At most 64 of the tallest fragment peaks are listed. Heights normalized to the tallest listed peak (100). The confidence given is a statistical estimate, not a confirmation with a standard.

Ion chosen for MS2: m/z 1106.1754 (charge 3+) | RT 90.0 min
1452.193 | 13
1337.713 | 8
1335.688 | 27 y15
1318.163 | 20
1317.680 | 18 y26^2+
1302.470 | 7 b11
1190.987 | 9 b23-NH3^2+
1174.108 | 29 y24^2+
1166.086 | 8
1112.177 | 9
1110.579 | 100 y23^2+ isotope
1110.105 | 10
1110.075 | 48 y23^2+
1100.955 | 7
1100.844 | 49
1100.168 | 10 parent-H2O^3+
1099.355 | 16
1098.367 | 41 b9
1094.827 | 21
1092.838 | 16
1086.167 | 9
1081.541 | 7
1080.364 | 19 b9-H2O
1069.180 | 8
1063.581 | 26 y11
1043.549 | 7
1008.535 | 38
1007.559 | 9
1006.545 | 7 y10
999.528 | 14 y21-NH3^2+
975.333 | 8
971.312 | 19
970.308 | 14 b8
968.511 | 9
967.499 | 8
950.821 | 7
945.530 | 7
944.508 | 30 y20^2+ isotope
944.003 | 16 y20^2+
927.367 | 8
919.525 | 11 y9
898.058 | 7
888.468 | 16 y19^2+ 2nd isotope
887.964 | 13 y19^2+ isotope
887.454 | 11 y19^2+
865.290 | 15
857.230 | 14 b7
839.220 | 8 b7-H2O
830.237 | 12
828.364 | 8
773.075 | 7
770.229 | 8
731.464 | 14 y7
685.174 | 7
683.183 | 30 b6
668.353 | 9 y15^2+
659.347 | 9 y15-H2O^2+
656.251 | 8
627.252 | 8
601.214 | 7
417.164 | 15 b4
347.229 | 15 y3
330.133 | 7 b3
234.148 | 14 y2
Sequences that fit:
1. EAESC[Trioxidation]DC[Propionamide]LQGFQLTHSLGGGTGSGMGTLLISK [low]
2. EAESC[Trioxidation]DC[Propionamide]LQGFQLTHSLGGGTGSGMGTLLLSK [low]
The I/L forms fit the peaks equally well.
Precursor neutral mass: 3315.504 Da

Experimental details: Species of origin: Homo sapiens. Pathological Tau was isolated from post-mortem brains of people with different tauopathies (Alzheimer disease, familial AD, chronic traumatic encephalopathy, corticobasal degeneration, Pick's disease, progressive supranuclear palsy, dementia with Lewy bodies) and healthy controls to map disease-specific post-translational modifications. This subset holds data-dependent acquisition runs of sarkosyl-insoluble Tau fractions from Alzheimer disease and chronic traumatic encephalopathy cases. Protease used: trypsin. The instrument used was timsTOF Pro.